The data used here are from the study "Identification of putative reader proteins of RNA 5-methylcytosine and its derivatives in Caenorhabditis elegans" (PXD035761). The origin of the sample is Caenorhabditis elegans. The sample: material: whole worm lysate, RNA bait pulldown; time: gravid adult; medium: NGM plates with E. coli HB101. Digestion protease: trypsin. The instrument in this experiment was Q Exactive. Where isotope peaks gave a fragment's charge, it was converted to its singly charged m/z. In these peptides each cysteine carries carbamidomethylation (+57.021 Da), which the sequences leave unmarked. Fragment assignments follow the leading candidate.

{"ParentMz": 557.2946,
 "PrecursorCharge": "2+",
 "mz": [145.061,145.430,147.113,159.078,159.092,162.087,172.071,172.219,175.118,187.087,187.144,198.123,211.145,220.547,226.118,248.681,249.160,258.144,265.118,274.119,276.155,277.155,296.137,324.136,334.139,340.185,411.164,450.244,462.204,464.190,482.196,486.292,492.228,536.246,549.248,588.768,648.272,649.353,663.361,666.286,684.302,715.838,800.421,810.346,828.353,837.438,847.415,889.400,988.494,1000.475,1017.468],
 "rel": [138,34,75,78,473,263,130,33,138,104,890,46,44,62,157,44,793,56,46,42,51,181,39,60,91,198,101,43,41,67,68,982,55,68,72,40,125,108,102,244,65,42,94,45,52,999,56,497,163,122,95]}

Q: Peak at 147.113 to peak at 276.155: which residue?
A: The gap amounts to 129.042; the matching residue is glutamate (E) at residue mass 129.043.

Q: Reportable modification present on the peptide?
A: No, nothing to report.

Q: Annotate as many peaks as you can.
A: y(1) +K (147.113); y(2) +E (276.155); y(4) +PL (486.292); y(5) +Y (649.353); y(7) +TS (837.438); b(2) +IY (277.155); y(2)-H2O (258.144); a(2) (249.160); internal PLE (340.185)

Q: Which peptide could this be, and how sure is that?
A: IYTSYPLEK
ID confidence: almost certain
Next best: none found

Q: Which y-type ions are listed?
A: y1, y2, y4, y5 and y7.

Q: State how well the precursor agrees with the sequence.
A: The m/z calculates to 557.2950, so the error is -0.7 ppm.

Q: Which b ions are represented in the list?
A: b2.

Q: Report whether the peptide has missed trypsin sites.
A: No, none.